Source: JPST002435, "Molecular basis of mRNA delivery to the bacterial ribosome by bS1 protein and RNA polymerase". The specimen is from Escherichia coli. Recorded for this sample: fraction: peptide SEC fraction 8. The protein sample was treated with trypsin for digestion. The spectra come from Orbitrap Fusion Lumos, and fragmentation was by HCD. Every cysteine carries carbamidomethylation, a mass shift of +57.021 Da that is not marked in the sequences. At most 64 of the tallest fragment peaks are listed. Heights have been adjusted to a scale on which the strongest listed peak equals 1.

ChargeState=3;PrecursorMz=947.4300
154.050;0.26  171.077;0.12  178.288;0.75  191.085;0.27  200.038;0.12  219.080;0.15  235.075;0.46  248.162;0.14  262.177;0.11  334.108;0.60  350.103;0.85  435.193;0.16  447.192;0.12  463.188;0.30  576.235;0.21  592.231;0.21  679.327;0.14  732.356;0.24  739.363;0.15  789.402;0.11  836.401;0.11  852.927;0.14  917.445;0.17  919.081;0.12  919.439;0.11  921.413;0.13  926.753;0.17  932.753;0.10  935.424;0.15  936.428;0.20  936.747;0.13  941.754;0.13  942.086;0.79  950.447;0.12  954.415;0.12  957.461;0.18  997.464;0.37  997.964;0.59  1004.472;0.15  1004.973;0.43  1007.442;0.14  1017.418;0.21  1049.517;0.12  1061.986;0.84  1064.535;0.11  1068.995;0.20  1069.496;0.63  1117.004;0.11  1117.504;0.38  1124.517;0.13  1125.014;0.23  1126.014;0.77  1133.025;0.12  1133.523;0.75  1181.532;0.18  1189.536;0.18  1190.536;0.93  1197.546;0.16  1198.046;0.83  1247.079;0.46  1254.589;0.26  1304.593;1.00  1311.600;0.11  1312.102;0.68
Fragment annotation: 334.11 is b3 | 997.96 is y16^2+ isotope | 997.46 is y16^2+ | 191.09 is a2 | 732.36 is y12^2+ | 1125.01 is y18-NH3^2+ isotope | 576.24 is b5 | 1069.00 is y17^2+ | 936.43 is y8 | 917.45 is y15^2+ | 1197.55 is y19^2+ | 219.08 is b2 | 852.93 is y14^2+ | 679.33 is y6 | 248.16 is y2 | 1124.52 is y18-NH3^2+ | 941.75 is p-NH3^3+ | 1049.52 is y9 | 1133.03 is y18^2+ | 447.19 is b4 | 1311.60 is y21^2+
Suggested sequence: SMDLEQE[Methyl]CEQLREELNE[Methyl]TNSETK (55%); alternatively SMDLE[Methyl]QECEQLREELNE[Methyl]TNSETK (20%); alternatively SMDLEQECE[Methyl]QLREELNE[Methyl]TNSETK (5%); alternatively another sequence or form (20%)
From protein: DNA-directed RNA polymerase subunit beta' (rpoC, P0A8T8)
Position in protein: 191-213
Observed mass: 2839.268 Da